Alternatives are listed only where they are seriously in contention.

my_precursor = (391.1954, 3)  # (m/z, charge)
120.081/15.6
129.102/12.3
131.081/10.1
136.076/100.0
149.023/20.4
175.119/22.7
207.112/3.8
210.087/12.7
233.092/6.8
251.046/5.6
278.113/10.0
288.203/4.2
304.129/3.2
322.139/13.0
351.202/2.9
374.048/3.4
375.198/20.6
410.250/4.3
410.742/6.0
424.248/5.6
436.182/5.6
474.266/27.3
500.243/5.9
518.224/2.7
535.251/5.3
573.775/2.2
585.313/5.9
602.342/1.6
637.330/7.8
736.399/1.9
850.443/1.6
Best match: SAYNVYVAER - very strong, 99%
Modifications: none
Formula: C52H78N14O17
Calculated monoisotopic mass: 1170.5669 Da
Bonds covered: 6 of 9
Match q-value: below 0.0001
From protein: Transcription factor A, mitochondrial (TFAM, Q00059)
Residues: 160-169
Order not fixed by the main ion series: S1-Y3, A8-E9
Ions assigned:
136.076 → Y immonium
474.266 → y4
175.119 → y1
375.198 → y3
322.139 → b3
131.081 → a2
278.113 → int. YN
637.330 → y5
436.182 → b4
535.251 → b5
304.129 → b3-18
518.224 → b5-17
736.399 → y6
850.443 → y7

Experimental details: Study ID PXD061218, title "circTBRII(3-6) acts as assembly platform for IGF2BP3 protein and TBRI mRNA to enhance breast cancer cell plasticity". Sample from Homo sapiens. Cleavage enzyme: trypsin. The instrument in this experiment was Orbitrap Exploris 480; ions were fragmented by HCD.